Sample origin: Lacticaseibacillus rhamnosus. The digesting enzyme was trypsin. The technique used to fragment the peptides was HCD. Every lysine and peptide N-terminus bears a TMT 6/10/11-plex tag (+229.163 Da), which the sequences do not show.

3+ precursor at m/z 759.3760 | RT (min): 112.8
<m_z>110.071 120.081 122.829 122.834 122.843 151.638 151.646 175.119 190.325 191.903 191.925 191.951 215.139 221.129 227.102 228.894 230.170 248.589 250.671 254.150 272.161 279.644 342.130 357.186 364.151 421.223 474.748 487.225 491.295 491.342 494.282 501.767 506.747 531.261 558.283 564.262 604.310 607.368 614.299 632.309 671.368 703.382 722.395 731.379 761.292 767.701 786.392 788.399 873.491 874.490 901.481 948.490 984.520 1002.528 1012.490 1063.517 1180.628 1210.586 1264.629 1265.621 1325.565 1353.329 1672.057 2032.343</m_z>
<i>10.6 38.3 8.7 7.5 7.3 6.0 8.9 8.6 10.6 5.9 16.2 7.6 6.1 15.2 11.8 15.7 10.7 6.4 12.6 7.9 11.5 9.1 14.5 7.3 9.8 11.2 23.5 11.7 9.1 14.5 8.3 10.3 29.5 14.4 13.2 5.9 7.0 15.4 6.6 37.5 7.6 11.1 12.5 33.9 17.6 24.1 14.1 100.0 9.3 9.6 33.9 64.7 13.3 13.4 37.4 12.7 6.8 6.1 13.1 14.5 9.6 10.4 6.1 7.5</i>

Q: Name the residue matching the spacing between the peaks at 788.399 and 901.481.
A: The residue mass of leucine or isoleucine (L/I) is 113.084, which matches the gap of 113.082.

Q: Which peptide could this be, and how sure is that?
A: DGETVGLTFDPEDIHVM(+15.99)R - 0.99

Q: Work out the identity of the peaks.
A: 110.071: imm(H); 120.081: imm(F); 175.119: y1; 215.139: internal LT; 227.102: internal PE; 230.170: intact tag; 254.150: internal GLT-H2O; 272.161: internal GLT; 279.644: y4^2; 342.130: internal DPE; 364.151: internal TFD; 421.223: y3; 474.748: y8-CH4SO^2; 494.282: y4-CH4SO; 506.747: y8^2; 531.261: b3; 558.283: y4; 564.262: y9^2; 607.368: y5-CH4SO; 614.299: b4-H2O; 632.309: b4; 671.368: y5; 703.382: a5; 722.395: y6-CH4SO; 731.379: b5; 786.392: y6; 788.399: b6; 873.491: a7; 874.490: a7 13C; 901.481: b7; 948.490: y8-CH4SO; 984.520: b8-H2O; 1002.528: b8; 1012.490: y8; 1063.517: y9-CH4SO; 1210.586: y10-CH4SO; 1264.629: b10

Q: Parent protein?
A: ABC-type quaternary amine transporter (BWR10_04575, A0AAX0K4L9), residues 327 to 344 (shared; other genes: 1).